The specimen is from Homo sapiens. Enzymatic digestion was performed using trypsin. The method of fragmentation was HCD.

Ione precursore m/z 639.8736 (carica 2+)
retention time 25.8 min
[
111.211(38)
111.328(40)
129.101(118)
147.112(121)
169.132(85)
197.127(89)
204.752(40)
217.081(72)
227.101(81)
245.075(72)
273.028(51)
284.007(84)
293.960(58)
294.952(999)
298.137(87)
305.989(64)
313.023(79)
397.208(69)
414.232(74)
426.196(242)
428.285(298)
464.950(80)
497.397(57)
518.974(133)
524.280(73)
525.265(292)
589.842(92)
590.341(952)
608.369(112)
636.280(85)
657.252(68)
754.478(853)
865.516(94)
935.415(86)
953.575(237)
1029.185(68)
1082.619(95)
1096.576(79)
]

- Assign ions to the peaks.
  y11²⁺ at 590.341 | y7 at 754.478 | y4 at 428.285 | b5 at 525.265 | internal PQ(deam)AQ at 426.196 | y9 at 953.575 | y1 at 147.112 | y1-H2O at 129.101 | y10 at 1082.619 | y8-NH3 at 865.516 | b2 at 197.127 | internal PQ(deam)A at 298.137 | a2 at 169.132 | internal PQ(deam) at 227.101 | b4 at 397.208

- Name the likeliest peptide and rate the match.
  VPQ(deam)AQPTKPALK (0.99)